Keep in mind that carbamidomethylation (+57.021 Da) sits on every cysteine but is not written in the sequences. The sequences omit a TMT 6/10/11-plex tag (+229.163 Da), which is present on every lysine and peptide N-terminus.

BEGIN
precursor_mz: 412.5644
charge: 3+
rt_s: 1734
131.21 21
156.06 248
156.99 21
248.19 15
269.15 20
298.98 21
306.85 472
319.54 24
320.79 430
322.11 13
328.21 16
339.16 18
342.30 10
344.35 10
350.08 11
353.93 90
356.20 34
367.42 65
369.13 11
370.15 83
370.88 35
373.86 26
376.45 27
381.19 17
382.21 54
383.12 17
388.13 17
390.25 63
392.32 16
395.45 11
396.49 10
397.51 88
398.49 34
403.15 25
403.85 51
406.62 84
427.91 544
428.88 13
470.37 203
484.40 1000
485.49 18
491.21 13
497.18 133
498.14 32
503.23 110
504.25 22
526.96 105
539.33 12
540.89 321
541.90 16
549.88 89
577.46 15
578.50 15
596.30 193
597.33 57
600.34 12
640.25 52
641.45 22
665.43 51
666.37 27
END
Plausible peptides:
* CLHVDLLH: 99%
Modified residues: only the fixed ones; Monoisotopic mass: 1234.6695 Da; Mass error: +1.5 ppm; Share of listed intensity explained: 65%; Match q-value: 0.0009; Taxon: Homo sapiens; Order taken from the database: none
Fragment ions: b6++ at 484.40; b5++ at 427.91; b3++ at 320.79; b7++ at 540.89; y1+ at 156.06; y5+ at 596.30; y4+ at 497.18; b2+ at 503.23; p-H2O+++ at 406.62; b4++ at 370.15; b1+ at 390.25; y5+ isotope at 597.33; y3+ at 382.21; b3+ at 640.25; y4+ isotope at 498.14; b2+ isotope at 504.25; y3+ isotope at 383.12

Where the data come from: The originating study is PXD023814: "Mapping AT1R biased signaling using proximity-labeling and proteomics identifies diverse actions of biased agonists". The biological source of the sample is Homo sapiens. Conditions of this sample: material: cells (streptavidin-enriched proximity-labeled proteins); genotype: doxycycline-inducible AT1R-APEX overexpression; extract: biotin-streptavidin enrichment; method: TMT multiplexed labeling, Orbitrap. Digestion of the proteins employed trypsin. The method of fragmentation was CID. Fragment masses are of low resolution, good to about 0.5 m/z.